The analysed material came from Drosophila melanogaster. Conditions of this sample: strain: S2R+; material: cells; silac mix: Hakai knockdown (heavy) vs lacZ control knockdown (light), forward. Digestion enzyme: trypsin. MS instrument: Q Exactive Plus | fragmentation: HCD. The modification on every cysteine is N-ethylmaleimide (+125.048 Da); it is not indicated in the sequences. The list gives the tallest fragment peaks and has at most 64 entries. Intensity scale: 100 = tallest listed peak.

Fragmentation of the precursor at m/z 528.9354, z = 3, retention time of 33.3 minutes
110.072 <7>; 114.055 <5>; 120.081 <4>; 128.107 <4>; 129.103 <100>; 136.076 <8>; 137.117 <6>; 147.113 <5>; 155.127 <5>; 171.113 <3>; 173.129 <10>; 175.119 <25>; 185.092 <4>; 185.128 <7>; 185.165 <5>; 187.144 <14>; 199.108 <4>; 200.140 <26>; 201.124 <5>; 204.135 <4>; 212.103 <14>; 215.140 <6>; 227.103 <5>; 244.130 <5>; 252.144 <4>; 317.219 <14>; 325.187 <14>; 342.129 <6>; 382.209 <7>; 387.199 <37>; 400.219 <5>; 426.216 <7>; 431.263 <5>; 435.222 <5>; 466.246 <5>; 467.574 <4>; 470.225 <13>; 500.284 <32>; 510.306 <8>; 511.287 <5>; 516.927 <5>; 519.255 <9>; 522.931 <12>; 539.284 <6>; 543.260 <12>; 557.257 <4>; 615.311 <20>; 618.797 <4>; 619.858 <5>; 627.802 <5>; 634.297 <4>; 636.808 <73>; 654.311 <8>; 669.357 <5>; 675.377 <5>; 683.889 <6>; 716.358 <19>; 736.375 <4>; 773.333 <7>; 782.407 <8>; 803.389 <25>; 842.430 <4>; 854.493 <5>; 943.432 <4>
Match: [Acetyl]-AAKPEDKSTDIPDR [very high, 99%]
Modifications: acetylation on the N-terminus; Molecular formula: C66H109N19O26; Mass error: +3.3 ppm; Share of listed intensity explained: 54%; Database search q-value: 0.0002; From protein: Serine/threonine-protein kinase polo (polo, P52304); Location: 2-15; Organism: Drosophila melanogaster; Measured neutral mass: 1583.784 Da; Order taken from the database: P4-E5, P12-D13
Matched peaks:
110.072 <7> unknown; 114.055 <5> b1; 120.081 <4> unknown; 128.107 <4> unknown; 129.103 <100> unknown; 136.076 <8> unknown; 137.117 <6> unknown; 147.113 <5> unknown; 155.127 <5> unknown; 171.113 <3> unknown; 173.129 <10> unknown; 175.119 <25> y1; 185.092 <4> b2; 185.128 <7> unknown; 185.165 <5> unknown; 187.144 <14> unknown; 199.108 <4> internal-PE-CO; 200.140 <26> internal-AK; 201.124 <5> unknown; 204.135 <4> unknown; 212.103 <14> unknown; 215.140 <6> unknown; 227.103 <5> internal-PE; 244.130 <5> internal-DK; 252.144 <4> unknown; 317.219 <14> unknown; 325.187 <14> unknown; 342.129 <6> internal-PED; 382.209 <7> unknown; 387.199 <37> y3; 400.219 <5> unknown; 426.216 <7> b8-H2O(2+); 431.263 <5> unknown; 435.222 <5> b8(2+); 466.246 <5> y8(2+); 467.574 <4> y12(3+); 470.225 <13> internal-KPED; 500.284 <32> y4; 510.306 <8> unknown; 511.287 <5> a5; 516.927 <5> unknown; 519.255 <9> unknown; 522.931 <12> precursor-H2O(3+); 539.284 <6> b5; 543.260 <12> b10(2+); 557.257 <4> internal-PEDKS; 615.311 <20> y5; 618.797 <4> unknown; 619.858 <5> unknown; 627.802 <5> y11-H2O(2+); 634.297 <4> unknown; 636.808 <73> y11(2+); 654.311 <8> b6; 669.357 <5> unknown; 675.377 <5> unknown; 683.889 <6> unknown; 716.358 <19> y6; 736.375 <4> y13(2+); 773.333 <7> unknown; 782.407 <8> b7; 803.389 <25> y7; 842.430 <4> unknown; 854.493 <5> unknown; 943.432 <4> unknown